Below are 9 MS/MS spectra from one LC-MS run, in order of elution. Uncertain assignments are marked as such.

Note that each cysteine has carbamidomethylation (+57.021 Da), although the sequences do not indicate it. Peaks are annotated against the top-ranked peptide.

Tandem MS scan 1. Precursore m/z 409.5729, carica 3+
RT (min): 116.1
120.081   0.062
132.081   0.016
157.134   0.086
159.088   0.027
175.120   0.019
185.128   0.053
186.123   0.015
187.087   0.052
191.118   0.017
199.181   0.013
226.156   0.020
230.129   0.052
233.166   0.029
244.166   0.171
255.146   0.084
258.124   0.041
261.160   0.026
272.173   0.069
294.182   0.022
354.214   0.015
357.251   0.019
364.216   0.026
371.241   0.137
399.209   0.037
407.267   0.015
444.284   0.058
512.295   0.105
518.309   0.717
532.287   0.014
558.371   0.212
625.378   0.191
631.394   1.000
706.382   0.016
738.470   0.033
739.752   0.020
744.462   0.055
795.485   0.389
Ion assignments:
y1: 175.120
y3: 399.209
y4: 512.295
y5: 625.378
y6: 738.470
y7: 795.485
a2: 191.118
imm(F): 120.081
Proposed sequence: FANVGILLHSR
Posterior probability: 99%
Mods: none | Precursor neutral mass: 1225.697 Da | Order taken from the database: F1-V4, H9-S10

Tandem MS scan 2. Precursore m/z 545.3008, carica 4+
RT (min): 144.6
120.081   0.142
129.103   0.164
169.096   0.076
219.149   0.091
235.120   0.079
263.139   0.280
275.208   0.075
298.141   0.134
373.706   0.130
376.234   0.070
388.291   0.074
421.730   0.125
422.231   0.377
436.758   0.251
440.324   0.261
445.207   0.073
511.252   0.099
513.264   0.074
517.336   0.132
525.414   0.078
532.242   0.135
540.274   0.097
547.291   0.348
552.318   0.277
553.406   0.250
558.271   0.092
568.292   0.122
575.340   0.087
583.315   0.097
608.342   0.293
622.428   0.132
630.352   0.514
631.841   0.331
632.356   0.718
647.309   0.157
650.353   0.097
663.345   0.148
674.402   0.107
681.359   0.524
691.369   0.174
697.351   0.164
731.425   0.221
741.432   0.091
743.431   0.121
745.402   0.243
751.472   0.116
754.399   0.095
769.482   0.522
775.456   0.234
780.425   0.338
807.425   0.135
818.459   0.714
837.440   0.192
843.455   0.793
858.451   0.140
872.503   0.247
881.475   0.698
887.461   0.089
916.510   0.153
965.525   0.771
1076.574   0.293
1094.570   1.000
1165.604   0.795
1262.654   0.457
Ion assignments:
y2: 275.208
y3: 388.291
y4: 517.336
y5: 632.356
y6: 731.425
y7: 818.459
y8: 965.525
y9: 1094.570
y10: 1165.604
y10++: 583.315
y11: 1262.654
y11++: 631.841
b4: 440.324
b5: 553.406
b7: 769.482
b8: 916.510
y1-H2O: 129.103
y9-H2O: 1076.574
b6-H2O: 622.428
b7-H2O: 751.472
b7-H2O++: 376.234
a5: 525.414
int PA: 169.096
int PAE: 298.141
int PAEF: 445.207
int PAEFS: 532.242
imm(F): 120.081
Proposed sequence: KLVVLSEM(ox)PAEFSVDELKK
Posterior probability: 99%
Mods: oxidation on M8 | Protein: Nuclear transport factor 2 (Ntf2) domain-containing protein (BN1205_103690, B9PP21) | Protein's organism: Toxoplasma gondii | Precursor neutral mass: 2177.174 Da | Order taken from the database: K1-V4, S6-E7

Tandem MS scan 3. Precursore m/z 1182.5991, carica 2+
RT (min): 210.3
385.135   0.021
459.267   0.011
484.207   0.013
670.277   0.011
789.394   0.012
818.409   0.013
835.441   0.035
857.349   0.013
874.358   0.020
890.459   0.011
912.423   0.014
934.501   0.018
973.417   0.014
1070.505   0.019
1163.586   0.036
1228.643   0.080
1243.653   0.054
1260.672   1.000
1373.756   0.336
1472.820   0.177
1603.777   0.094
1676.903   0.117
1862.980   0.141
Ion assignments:
y5: 459.267
y8: 835.441
y9: 934.501
y12: 1260.672
y13: 1373.756
y14: 1472.820
y16: 1676.903
y18: 1862.980
y8-NH3: 818.409
y12-NH3: 1243.653
b4-H2O: 385.135
b5-H2O: 484.207
b7-H2O: 670.277
b9-H2O: 874.358
b10-H2O: 973.417
Proposed sequence: DEGTVGEGFVIPTQVNYVGLGGR
Posterior probability: 90%
Mods: none | Precursor neutral mass: 2363.184 Da | Order taken from the database: D1-V5, G6-E7, G8-F9, P12-Q14, N16-V18, G19-R23

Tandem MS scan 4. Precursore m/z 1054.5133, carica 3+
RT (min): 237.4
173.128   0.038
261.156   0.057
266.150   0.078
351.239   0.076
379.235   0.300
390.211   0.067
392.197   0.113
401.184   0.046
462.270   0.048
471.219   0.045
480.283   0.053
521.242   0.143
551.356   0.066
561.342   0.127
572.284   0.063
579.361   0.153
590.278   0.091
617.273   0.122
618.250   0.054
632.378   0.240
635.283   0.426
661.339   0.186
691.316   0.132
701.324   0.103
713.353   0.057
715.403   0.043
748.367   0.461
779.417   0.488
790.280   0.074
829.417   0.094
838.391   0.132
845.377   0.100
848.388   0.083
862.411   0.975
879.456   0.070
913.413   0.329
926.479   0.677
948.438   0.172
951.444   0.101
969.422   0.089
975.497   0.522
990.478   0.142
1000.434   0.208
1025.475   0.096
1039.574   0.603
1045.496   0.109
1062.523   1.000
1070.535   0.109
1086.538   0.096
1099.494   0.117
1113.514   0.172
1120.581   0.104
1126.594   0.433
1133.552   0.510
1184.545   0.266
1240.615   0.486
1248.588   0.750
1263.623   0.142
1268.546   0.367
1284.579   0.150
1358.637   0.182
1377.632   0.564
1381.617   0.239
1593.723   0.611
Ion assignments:
y2: 261.156
y3: 392.197
y4: 521.242
y5: 635.283
y6: 748.367
y7: 862.411
y8: 975.497
y9: 1062.523
y10: 1133.552
y11: 1248.588
y12: 1377.632
y14: 1593.723
b11: 1126.594
y5-H2O: 617.273
y5-NH3: 618.250
y7-NH3: 845.377
y9-NH3: 1045.496
b6-H2O: 561.342
a2: 173.128
int PPA: 266.150
int PPAL: 379.235
int PGVM(ox): 401.184
int NLNE: 471.219
int PGVM(ox)FL: 661.339
Proposed sequence: TVPPALPGVM(ox)FLSGGQSEEDASLNLNEMNK
Posterior probability: 90%
Mods: oxidation on M10 | Protein: Fructose-bisphosphate aldolase 1 (ald-1, Q8I8I2) | Protein's organism: Toxoplasma gondii | Precursor neutral mass: 3160.518 Da | Order taken from the database: T1-F11, L12-Q16, S17-E18, N29-K30

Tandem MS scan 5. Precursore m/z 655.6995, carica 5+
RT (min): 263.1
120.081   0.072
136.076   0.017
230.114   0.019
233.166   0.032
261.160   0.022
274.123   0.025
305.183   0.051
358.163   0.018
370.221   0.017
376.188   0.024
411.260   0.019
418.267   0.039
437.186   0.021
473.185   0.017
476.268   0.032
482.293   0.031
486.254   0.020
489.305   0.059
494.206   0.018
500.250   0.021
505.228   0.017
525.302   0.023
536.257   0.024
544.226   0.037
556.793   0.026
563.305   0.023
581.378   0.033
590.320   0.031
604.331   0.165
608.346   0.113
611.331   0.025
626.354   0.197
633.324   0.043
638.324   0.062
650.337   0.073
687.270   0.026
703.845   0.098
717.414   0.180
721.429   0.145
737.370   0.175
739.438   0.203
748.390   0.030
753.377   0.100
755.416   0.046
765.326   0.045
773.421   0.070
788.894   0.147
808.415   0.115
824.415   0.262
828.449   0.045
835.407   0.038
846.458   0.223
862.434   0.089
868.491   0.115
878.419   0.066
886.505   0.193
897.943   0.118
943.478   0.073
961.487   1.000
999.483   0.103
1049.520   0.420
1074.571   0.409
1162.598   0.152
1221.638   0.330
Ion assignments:
y4: 482.293
y5: 611.331
y6: 748.390
y7: 862.434
y8: 999.483
y8++: 500.250
y9++: 556.793
y10++: 638.324
y11++: 703.845
y12++: 753.377
y13++: 788.894
y14++: 824.415
b2: 230.114
imm(Y): 136.076
Proposed sequence: TQM(ox)AMMEMGTEAEAVAAVMYLHNHELHGR
Posterior probability: 30%
Alternatives: TQMAMM(ox)EMGTEAEAVAAVMYLHNHELHGR (20%); TQMAM(ox)MEMGTEAEAVAAVMYLHNHELHGR (20%); TQMAMMEM(ox)GTEAEAVAAVMYLHNHELHGR (15%)
Positional isomers that this scan does not fully resolve.
Protein: Polypyrimidine track-binding protein, putative (BN1205_084070, B9PTG9) | Protein's organism: Toxoplasma gondii | Precursor neutral mass: 3273.461 Da

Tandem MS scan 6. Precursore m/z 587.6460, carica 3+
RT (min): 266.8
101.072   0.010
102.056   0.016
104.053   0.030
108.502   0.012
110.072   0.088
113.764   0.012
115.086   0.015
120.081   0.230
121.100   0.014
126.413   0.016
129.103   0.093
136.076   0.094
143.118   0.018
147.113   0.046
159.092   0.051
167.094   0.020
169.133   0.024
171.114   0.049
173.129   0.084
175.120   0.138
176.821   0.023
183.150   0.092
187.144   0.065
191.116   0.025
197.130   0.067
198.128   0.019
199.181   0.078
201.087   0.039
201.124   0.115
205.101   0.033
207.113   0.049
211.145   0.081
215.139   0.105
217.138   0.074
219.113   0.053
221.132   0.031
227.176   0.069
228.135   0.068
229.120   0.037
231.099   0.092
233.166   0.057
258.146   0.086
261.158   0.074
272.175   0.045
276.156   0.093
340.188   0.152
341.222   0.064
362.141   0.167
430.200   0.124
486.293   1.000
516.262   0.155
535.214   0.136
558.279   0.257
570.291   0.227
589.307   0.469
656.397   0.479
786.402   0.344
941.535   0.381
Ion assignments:
y1: 147.113
y2: 276.156
y4: 486.293
y6: 656.397
y9: 941.535
b2: 231.099
b3: 362.141
y1-H2O: 129.103
y2-H2O: 258.146
b5-H2O: 570.291
int PIE: 340.188
imm(E): 102.056
imm(M): 104.053
Proposed sequence: TEMLLTMGDLGLPIEK
Posterior probability: 90%
Mods: none | Protein: Lengsin (BN1205_020740, B6KDM7) | Protein's organism: Toxoplasma gondii | Precursor neutral mass: 1759.916 Da | Order taken from the database: T1-E2, L4-M7, G8-L10, G11-L12, P13-I14

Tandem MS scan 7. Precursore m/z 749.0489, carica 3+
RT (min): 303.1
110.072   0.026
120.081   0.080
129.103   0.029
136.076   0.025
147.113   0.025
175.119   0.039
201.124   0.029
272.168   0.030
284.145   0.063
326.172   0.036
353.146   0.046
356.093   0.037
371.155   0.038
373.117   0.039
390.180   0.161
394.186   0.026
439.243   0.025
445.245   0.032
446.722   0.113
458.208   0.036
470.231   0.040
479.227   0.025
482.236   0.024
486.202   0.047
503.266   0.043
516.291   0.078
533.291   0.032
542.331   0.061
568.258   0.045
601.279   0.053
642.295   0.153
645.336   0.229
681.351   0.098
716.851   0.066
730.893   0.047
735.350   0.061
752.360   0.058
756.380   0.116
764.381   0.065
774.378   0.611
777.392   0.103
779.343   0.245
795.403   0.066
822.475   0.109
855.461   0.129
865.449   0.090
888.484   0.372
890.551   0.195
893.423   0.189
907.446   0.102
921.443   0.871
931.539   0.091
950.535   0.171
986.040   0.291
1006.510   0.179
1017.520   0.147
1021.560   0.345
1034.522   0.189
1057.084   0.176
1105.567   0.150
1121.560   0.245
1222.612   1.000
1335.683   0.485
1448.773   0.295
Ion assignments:
y1: 175.119
y4: 516.291
y5: 645.336
y6: 774.378
y7: 921.443
y8: 1034.522
y9: 1121.560
y10: 1222.612
y11: 1335.683
y12: 1448.773
y8-NH3: 1017.520
b3-NH3: 326.172
b6-H2O: 642.295
b7-H2O: 779.343
b7-H2O++: 390.180
b8-NH3: 893.423
b8-H2O++: 446.722
b9-NH3: 1006.510
b9-H2O++: 503.266
int SL: 201.124
imm(H): 110.072
imm(F): 120.081
Proposed sequence: QTIGMEHLITSLFEENNLR
Posterior probability: 99%
Mods: none | Precursor neutral mass: 2244.125 Da | Order taken from the database: Q1-H7, N16-L18

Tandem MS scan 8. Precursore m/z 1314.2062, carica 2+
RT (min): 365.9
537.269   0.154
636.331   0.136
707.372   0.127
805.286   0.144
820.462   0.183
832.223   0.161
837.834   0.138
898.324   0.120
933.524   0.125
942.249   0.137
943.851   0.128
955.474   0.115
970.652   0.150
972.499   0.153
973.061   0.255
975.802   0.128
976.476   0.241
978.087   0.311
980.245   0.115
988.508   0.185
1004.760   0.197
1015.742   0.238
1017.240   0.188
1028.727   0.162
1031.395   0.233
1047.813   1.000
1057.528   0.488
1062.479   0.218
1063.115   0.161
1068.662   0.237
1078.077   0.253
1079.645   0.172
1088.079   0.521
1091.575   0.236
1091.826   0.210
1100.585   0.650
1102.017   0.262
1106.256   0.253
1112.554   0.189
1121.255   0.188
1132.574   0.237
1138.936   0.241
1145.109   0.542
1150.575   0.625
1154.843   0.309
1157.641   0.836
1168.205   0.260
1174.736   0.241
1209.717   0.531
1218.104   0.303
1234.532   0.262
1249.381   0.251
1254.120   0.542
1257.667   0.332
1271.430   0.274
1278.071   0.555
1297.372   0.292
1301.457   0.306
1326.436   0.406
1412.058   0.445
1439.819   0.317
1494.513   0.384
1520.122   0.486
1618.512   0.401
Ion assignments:
y10: 1157.641
y23++: 1257.667
b8: 820.462
b9: 933.524
Proposed sequence: LPPDVQVALFSATMPQDILELTTK
Posterior probability: 60%
Precursor neutral mass: 2626.398 Da

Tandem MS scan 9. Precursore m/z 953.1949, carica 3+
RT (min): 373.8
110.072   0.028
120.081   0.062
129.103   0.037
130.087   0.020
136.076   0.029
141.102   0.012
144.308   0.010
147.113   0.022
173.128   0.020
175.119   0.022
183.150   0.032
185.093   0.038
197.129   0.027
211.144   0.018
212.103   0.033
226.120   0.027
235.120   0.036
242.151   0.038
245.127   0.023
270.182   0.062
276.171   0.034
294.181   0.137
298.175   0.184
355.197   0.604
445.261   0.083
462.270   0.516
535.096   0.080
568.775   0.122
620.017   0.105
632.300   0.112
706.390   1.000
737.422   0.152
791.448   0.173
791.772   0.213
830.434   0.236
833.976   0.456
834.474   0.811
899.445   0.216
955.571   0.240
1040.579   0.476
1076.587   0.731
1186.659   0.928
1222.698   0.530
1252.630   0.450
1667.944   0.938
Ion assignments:
y1: 147.113
y2: 294.181
y4: 462.270
y6: 706.390
y21++: 1186.659
b2: 185.093
b3: 298.175
b4: 355.197
b20++: 1076.587
y1-H2O: 129.103
y1-NH3: 130.087
y2-H2O: 276.171
a3: 270.182
int PL-CO: 183.150
int PL: 211.144
int PH: 235.120
int AIG: 242.151
int PF: 245.127
imm(H): 110.072
imm(F): 120.081
Proposed sequence: (ac)-AAIGMPPHILALFQARPPLDPFPAFK
Posterior probability: 90%
Mods: acetylation on the N-terminus | Protein: RNA recognition motif-containing protein (BN1205_044210, B9Q072) | Protein's organism: Toxoplasma gondii | Precursor neutral mass: 2856.563 Da | Order taken from the database: A1-A2, P6-D20, P21-F22, P23-A24

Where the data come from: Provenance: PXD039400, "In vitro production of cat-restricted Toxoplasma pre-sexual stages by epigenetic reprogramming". The study's record names Homo sapiens and Toxoplasma gondii RH. The sample: strain: RH AP2XII-1 mAID / AP2XI-2 mAID; material: infected human foreskin fibroblast cells; genotype: AP2XII-1 and AP2XI-2 conditional double knockdown (auxin-inducible degron); treatment: indole-3-acetic acid (AP2 depletion); time: 48 h; medium: DMEM with 10% fetal bovine serum. Protease for the digest: trypsin. Data were collected on Q Exactive HF.